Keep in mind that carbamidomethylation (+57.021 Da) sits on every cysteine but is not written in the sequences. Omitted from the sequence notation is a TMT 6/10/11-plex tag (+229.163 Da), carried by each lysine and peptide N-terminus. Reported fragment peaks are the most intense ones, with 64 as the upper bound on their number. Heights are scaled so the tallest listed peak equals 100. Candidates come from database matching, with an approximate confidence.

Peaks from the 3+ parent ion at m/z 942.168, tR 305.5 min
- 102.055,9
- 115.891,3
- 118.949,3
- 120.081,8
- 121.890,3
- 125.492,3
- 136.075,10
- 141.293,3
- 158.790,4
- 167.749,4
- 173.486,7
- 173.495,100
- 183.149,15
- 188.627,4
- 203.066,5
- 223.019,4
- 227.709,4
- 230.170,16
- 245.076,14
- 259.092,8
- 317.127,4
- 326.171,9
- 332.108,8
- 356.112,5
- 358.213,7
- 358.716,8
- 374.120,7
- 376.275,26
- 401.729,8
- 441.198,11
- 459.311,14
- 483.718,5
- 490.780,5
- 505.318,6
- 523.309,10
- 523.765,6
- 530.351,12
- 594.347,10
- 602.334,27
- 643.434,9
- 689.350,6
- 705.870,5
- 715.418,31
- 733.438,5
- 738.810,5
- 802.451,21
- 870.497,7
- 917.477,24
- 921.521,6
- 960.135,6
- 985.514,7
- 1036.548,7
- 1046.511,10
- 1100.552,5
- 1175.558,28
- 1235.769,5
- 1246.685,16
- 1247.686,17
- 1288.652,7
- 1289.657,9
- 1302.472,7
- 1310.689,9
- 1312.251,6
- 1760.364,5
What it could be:
1. SLGDISDEELLLPIDDYLAM[+15.9949]K - 99%
PTMs: oxidation on M20 | Formula: C120[13C]8H208N24[15N]2O42S | Calculated monoisotopic mass: 2823.4869 Da | Bonds covered: 14 of 20 | Neutral mass: 2823.482 Da
Peak assignments: 715.418 -> b5, 1175.558 -> b9, 602.334 -> b4, 376.275 -> y1, 917.477 -> b7, 802.451 -> b6, 1247.686 -> y9-CH4SO iso1, 1246.685 -> y9-CH4SO, 230.170 -> whole tag, 459.311 -> a3, 530.351 -> y3-CH4SO, 441.198 -> int. PIDD, 136.075 -> imm Y, 523.309 -> y2, 594.347 -> y3, 1046.511 -> b8, 1289.657 -> b10 iso1, 1310.689 -> y9, 326.171 -> int. PID, 102.055 -> imm E, 643.434 -> y4-CH4SO, 332.108 -> int. SDE, 374.120 -> int. DEE, 870.497 -> y5, 1036.548 -> y7-CH4SO, 1288.652 -> b10, 985.514 -> y6, 921.521 -> y6-CH4SO, 1100.552 -> y7

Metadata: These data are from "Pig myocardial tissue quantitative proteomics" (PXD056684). Organism: Sus scrofa domesticus. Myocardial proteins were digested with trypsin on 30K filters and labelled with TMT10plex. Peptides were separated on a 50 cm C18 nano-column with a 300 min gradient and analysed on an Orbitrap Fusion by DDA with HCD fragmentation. Sample details: strain: Large White; material: myocardial tissue. Proteins were digested with trypsin. Instrument and fragmentation method: Orbitrap Fusion, HCD.